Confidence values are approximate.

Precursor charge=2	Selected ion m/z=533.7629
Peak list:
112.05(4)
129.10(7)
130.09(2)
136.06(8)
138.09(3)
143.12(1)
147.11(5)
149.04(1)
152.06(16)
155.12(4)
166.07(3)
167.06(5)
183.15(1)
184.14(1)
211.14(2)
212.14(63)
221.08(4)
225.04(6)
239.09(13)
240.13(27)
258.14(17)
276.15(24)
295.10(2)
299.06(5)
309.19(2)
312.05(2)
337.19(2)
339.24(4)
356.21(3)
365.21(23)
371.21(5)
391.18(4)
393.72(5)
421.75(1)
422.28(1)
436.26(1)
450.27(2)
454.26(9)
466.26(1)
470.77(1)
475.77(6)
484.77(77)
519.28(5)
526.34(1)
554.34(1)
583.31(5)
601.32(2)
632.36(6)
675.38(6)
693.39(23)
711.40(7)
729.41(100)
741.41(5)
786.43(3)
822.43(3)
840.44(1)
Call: GS(ph)IPLKDEK - very high
Modifications: phosphorylation on S2; Formula: C43H76N11O18P; Precursor mass error: +0.5 ppm; Share of listed intensity explained: 66%; Neutral mass: 1065.511 Da; Residues the ladder does not order: G1-S2
Assignments: 129.10 -> y1-H2O; 130.09 -> y1-NH3; 147.11 -> y1; 183.15 -> internal IP-CO; 211.14 -> internal IP; 240.13 -> b3-H3PO4; 258.14 -> y2-H2O; 276.15 -> y2; 337.19 -> b4-H3PO4; 339.24 -> internal PLK; 356.21 -> y6-H2O++; 365.21 -> y6++; 391.18 -> y3; 421.75 -> y7++; 450.27 -> b5-H3PO4; 454.26 -> internal PLKD; 484.77 -> p-H3PO4++; 519.28 -> y4; 583.31 -> internal PLKDE; 632.36 -> y5; 693.39 -> b7-H3PO4; 711.40 -> y6-H2O; 729.41 -> y6; 822.43 -> b8-H3PO4

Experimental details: Organisms in this study: Saccharomyces cerevisiae and Homo sapiens. Spectra from Orbitrap Fusion Lumos.